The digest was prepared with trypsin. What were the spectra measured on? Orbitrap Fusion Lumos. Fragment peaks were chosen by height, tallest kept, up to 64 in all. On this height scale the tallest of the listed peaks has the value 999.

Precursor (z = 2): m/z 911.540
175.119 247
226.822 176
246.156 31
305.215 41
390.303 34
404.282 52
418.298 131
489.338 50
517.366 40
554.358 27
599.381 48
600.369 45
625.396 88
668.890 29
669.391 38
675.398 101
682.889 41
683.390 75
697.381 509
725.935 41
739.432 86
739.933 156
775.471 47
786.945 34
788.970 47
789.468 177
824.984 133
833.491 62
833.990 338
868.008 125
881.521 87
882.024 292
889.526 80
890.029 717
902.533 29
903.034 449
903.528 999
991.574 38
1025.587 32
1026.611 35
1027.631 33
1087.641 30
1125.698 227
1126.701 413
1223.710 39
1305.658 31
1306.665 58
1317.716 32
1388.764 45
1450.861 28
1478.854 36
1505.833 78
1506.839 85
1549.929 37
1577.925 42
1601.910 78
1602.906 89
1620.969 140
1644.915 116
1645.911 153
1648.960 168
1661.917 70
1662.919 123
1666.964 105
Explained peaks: 175.119 (y1+ +R); 246.156 (y2+ +A); 1125.698 (y11+); 418.298 (b1+ +[TMTpro]-L); 489.338 (b2+ +A); 697.381 (b4+ +AD[Cation:Na]); 390.303 (a1+); 902.533 (prec-H2O++); 903.034 (prec-NH3++); 305.215 (cleaved tag)
Likeliest peptide: [TMTpro]-LAADVTGVPTLLVAR with a sodium ion in place of a proton (+21.982 Da); the site is not settled
Confidence: possible, 40%
Also possible: none